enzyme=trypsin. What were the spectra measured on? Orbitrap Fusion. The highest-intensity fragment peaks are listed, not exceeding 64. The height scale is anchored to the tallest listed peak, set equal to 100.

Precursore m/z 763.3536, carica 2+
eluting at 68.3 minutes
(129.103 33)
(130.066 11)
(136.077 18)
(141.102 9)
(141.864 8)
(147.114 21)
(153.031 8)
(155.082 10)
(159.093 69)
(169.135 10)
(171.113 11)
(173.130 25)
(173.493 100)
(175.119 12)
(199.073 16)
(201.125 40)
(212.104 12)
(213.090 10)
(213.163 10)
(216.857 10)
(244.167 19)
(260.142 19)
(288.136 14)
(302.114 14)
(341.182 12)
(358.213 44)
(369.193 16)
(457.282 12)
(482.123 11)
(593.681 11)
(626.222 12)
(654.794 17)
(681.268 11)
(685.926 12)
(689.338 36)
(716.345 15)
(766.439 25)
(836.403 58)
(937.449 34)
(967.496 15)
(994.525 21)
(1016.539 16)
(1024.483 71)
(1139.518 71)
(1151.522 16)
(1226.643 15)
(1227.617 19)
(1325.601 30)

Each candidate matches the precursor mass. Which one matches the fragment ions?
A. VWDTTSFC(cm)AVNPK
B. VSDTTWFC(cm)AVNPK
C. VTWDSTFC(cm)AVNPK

(C)

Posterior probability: 0.99
Fragment annotation:
  147.114 y1
  244.167 y2
  358.213 y3
  457.282 y4
  689.338 y6
  836.403 y7
  937.449 y8
  1024.483 y9
  1139.518 y10
  1325.601 y11
  201.125 b2
  129.103 y1-H2O
  341.182 y3-NH3
  654.794 y11-NH3++
  369.193 b3-H2O
  173.130 a2
  171.113 AV internal
  212.104 NP internal
  260.142 TW-CO internal
  288.136 TW internal
  302.114 WD internal
  159.093 imm W